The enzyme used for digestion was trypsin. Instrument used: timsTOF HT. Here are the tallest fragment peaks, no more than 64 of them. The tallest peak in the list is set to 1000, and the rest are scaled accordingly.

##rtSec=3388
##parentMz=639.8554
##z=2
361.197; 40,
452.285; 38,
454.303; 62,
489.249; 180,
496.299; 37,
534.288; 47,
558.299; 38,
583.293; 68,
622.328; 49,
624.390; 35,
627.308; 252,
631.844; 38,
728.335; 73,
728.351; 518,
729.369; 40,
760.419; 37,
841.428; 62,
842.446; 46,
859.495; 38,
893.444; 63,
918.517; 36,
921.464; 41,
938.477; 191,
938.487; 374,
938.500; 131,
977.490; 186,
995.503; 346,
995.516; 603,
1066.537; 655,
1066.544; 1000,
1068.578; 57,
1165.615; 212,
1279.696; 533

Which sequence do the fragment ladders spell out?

The 2+ precursor ion, m/z 639.8554, has neutral mass 1277.696 Da.

y series (read from the C-terminus; start 19.018, water plus a proton):
y2 361.197: +342.179 = a mass that would fit R + W
y4 627.308: +266.111 = a mass that would fit E + H
y5 728.351: +101.043 = T
y6 841.428: +113.077 = L/I
y7 938.487: +97.059 = P
y8 995.503: +57.016 = G
y9 1066.544: +71.041 = A
y10 1165.615: +99.071 = V
From the final y ion to the full peptide (MH+): 113.09 = L/I

Reading, N- to C-terminus: LVAGPLT{266.111}{342.179} (unresolved stretches are given as masses). Read L as L or I.

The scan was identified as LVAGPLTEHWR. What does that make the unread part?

266.111: EH, 266.102 by calculation
342.179: WR, 342.180 by calculation
Total: 1277.688 Da calculated, 1277.696 Da from the precursor.

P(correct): 99%
Peak identities: 361.197 y2, 627.308 y4, 728.351 y5, 841.428 y6, 938.487 y7, 995.503 y8, 1066.544 y9, 1165.615 y10, 918.517 b9, 921.464 y7-NH3, 977.490 y8-H2O, 489.249 y8-H2O++